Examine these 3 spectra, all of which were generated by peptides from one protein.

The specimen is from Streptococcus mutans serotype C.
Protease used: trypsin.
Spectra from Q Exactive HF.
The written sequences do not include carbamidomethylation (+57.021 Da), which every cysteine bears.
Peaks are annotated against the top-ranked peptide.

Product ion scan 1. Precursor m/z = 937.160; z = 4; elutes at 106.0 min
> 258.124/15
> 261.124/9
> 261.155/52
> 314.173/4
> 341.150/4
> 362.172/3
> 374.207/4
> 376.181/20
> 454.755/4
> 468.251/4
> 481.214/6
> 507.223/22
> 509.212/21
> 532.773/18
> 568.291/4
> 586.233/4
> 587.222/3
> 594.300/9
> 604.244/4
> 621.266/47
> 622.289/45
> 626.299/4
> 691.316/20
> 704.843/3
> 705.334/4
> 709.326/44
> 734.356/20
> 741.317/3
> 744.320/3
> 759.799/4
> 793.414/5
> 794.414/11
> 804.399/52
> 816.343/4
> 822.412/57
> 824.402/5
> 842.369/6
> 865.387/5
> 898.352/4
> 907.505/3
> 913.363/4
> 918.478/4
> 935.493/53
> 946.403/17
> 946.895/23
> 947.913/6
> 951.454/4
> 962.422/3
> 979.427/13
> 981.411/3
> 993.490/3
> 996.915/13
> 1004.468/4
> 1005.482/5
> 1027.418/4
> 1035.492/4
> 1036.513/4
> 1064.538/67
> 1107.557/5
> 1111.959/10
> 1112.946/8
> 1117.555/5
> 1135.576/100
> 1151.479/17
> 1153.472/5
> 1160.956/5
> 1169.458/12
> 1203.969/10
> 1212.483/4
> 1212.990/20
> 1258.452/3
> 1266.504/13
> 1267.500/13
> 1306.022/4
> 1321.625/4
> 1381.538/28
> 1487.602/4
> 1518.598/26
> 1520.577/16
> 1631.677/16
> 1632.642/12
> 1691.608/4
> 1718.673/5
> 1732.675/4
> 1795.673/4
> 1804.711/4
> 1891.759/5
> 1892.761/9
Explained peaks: 261.16 -> y2; 376.18 -> y3; 507.22 -> y4; 621.27 -> y5; 734.36 -> y6; 865.39 -> y7; 979.43 -> y8; 1151.48 -> y10; 1266.50 -> y11; 1381.54 -> y12; 1518.60 -> y13; 759.80 -> y13^2; 1631.68 -> y14; 816.34 -> y14^2; 946.40 -> y16^2; 996.92 -> y17^2; 1111.96 -> y19^2; 1169.46 -> y20^2; 1212.99 -> y21^2; 1306.02 -> y22^2; 509.21 -> b5; 622.29 -> b6; 709.33 -> b7; 822.41 -> b8; 935.49 -> b9; 468.25 -> b9^2; 1064.54 -> b10; 532.77 -> b10^2; 1135.58 -> b11; 568.29 -> b11^2; 704.84 -> b13^2; 604.24 -> y5-NH3; 962.42 -> y8-NH3; 481.21 -> y8-H2O^2; 1160.96 -> y20-NH3^2; 1203.97 -> y21-H2O^2; 691.32 -> b7-H2O; 804.40 -> b8-H2O; 918.48 -> b9-NH3; 1117.56 -> b11-H2O; 594.30 -> a6; 794.41 -> a8; 907.51 -> a9; 258.12 -> internal AW; 261.12 -> internal PY; 314.17 -> internal LEA; 362.17 -> internal TPY; 374.21 -> internal PYL; 741.32 -> internal PYLHDD; 1267.50 -> y11+i
Top hit: AANDHLSILEAWSDN(deam)DTPYLHDDGDNMINMDNK
Confidence: high, 90%
Other contenders: AANDHLSILEAWSDNDTPYLHDDGDNMINMDNK selected as M+1 (very low, 5%)
A deamidated peptide is hard to tell from a heavier isotope of the unmodified one.

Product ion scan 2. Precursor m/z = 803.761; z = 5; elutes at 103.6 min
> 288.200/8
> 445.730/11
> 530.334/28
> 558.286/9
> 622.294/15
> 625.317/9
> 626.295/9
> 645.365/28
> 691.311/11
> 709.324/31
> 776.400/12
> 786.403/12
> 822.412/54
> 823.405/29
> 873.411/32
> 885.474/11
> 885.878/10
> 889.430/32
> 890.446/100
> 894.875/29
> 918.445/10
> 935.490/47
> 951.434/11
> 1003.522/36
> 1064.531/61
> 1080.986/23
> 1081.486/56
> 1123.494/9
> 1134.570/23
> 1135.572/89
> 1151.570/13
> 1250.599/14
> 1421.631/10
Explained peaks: 288.20 -> y2; 530.33 -> y4; 645.37 -> y5; 776.40 -> y6; 890.45 -> y7; 445.73 -> y7^2; 1003.52 -> y8; 1134.57 -> y9; 625.32 -> y10^2; 1421.63 -> y12; 894.88 -> y15^2; 951.43 -> y16^2; 1081.49 -> y18^2; 622.29 -> b6; 709.32 -> b7; 822.41 -> b8; 935.49 -> b9; 1064.53 -> b10; 1135.57 -> b11; 873.41 -> y7-NH3; 885.88 -> y15-H2O^2; 1123.49 -> y19-NH3^2; 691.31 -> b7-H2O; 918.45 -> b9-NH3
Top hit: AANDHLSILEAWSDNDTPYLHDDGDN(deam)MINMDNKLR
Confidence: high, 90%

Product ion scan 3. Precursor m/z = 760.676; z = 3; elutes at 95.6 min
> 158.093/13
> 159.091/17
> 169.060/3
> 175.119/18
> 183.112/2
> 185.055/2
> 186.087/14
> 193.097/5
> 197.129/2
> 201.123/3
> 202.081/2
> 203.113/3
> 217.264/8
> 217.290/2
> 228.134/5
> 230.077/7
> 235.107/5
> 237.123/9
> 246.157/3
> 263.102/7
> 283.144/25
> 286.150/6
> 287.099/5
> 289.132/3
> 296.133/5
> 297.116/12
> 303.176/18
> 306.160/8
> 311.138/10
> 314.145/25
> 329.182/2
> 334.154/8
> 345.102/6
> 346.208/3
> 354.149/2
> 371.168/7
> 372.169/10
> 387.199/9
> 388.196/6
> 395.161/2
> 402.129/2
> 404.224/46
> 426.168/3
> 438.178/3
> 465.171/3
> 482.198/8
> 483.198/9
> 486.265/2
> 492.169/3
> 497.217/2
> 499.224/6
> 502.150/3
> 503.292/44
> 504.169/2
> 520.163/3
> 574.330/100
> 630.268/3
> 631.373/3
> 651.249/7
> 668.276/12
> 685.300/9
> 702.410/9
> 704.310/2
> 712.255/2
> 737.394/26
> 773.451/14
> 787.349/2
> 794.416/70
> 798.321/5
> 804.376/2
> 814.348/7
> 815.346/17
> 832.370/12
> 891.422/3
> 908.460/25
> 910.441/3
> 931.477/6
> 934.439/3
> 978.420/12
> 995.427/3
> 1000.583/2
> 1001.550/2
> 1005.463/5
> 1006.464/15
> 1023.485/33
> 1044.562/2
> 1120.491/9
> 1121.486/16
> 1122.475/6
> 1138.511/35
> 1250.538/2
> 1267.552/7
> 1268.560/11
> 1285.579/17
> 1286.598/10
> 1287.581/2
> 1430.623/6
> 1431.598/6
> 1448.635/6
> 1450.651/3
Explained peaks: 175.12 -> y1; 246.16 -> y2; 303.18 -> y3; 404.22 -> y4; 503.29 -> y5; 574.33 -> y6; 737.39 -> y7; 794.42 -> y8; 908.46 -> y9; 1023.49 -> y10; 1138.51 -> y11; 1285.58 -> y12; 1448.64 -> y13; 186.09 -> b2; 314.15 -> b3; 371.17 -> b4; 499.22 -> b5; 685.30 -> b6; 832.37 -> b7; 995.43 -> b8; 387.20 -> y4-NH3; 486.27 -> y5-NH3; 891.42 -> y9-NH3; 1005.46 -> y10-H2O; 1006.46 -> y10-NH3; 1120.49 -> y11-H2O; 1121.49 -> y11-NH3; 1268.56 -> y12-NH3; 1430.62 -> y13-H2O; 1431.60 -> y13-NH3; 169.06 -> b2-NH3; 296.13 -> b3-H2O; 297.12 -> b3-NH3; 482.20 -> b5-NH3; 668.28 -> b6-NH3; 815.35 -> b7-NH3; 978.42 -> b8-NH3; 158.09 -> a2; 286.15 -> a3; 804.38 -> a7; 183.11 -> internal VT-H2O; 201.12 -> internal VT; 202.08 -> internal N(deam)N-CO; 230.08 -> internal N(deam)N; 235.11 -> internal YA; 263.10 -> internal FD; 283.14 -> internal FY-CO; 287.10 -> internal N(deam)NG; 306.16 -> internal WF-CO; 311.14 -> internal FY; 329.18 -> internal AVTG; 334.15 -> internal WF; 345.10 -> internal DN(deam)N; 372.17 -> internal GQW; 426.17 -> internal YFD; 492.17 -> internal FDN(deam)N; 497.22 -> internal WFY; 159.09 -> immonium W
Top hit: NAQGQWFYFDN(deam)NGYAVTGAR
Confidence: high, 90%
Other contenders: NAQGQWFYFDNN(deam)GYAVTGAR (very low, 10%)
These differ only in where the modification sits.

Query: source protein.
Glucosyltransferase-I (gtfB, P08987).

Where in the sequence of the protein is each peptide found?
AANDHLSILEAWSDNDTPYLHDDGDNMINMDNK (480-512), AANDHLSILEAWSDNDTPYLHDDGDNMINMDNKLR (480-514), NAQGQWFYFDNNGYAVTGAR (1285-1304).

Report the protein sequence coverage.
55 of 1476 residues; coverage 4%.